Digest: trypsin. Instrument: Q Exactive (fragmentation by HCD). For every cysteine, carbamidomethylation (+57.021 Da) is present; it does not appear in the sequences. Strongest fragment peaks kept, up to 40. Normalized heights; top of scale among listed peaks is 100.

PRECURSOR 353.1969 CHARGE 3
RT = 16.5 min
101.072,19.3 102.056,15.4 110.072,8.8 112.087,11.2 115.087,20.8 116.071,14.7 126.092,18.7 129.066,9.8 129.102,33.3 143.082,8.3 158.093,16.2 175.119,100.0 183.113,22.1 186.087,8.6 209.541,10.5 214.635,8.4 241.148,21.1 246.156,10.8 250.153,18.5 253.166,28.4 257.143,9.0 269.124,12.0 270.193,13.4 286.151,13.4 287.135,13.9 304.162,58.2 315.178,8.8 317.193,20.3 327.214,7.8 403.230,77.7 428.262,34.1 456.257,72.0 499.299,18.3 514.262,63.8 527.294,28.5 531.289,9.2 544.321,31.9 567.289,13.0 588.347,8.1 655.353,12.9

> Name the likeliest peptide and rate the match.
  LRGEAQVER - 99%

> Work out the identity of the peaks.
101.072: imm Q; 102.056: imm E; 112.087: imm R-17; 158.093: y1-17; 175.119: y1; 253.166: b2-17; 257.143: y4-18^2; 270.193: b2; 286.151: y2-18; 287.135: y2-17; 304.162: y2; 327.214: b3; 403.230: y3; 428.262: a4; 456.257: b4; 499.299: a5; 514.262: y4-17; 527.294: b5; 531.289: y4; 655.353: b6

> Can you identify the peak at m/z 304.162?
The identity of the m/z 304.162 peak is y2: the last 2 residues (ER), charge 1+.

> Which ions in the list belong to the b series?
b2, b3, b4, b5 and b6.